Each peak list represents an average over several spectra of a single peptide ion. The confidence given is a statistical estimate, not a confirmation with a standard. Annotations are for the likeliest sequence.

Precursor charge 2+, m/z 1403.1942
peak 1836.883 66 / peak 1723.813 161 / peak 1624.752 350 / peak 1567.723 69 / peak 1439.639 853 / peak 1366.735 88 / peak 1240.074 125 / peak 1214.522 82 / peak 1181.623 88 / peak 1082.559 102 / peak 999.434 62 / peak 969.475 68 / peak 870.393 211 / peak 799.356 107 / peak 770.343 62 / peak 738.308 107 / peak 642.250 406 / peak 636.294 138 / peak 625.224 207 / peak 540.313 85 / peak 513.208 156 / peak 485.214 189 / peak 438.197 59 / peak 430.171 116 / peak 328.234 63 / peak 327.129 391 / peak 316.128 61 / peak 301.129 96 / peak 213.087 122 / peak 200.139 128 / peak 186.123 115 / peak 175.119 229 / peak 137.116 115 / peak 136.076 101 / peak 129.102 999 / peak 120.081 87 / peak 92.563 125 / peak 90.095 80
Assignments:
136.08	imm(Y)
175.12	y1+
186.12	int GK
200.14	b2+
213.09	int PD
301.13	int NW
316.13	int WE
327.13	int PDN
328.23	b3+
430.17	int NWE
513.21	int PDNW
540.31	b5+
636.29	y5+
642.25	int PDNWE
799.36	y6+
870.39	y7+
969.48	b8+
999.43	y8+
1082.56	b9+
1181.62	b10+
1214.52	y10+
1366.74	b12+
1439.64	y12+
1567.72	y13+
1624.75	y14+
1723.81	y15+
1836.88	y16+
Ranking:
#1 AKKPDNWEIVGKPQSQEAYGC[+57.0215]MLR (confidence 99%)
Mods: carbamidomethylation on C21; Chemical formula: C122H193N35O37S2; Bonds covered: 14 of 23; Order not fixed by the main ion series: A1-K2, P4-D5, N6-E8, P13-Q14, S15-Q16, G20-L23

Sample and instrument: In terms of species, the sample is from Escherichia coli. The peptide ions were fragmented by HCD.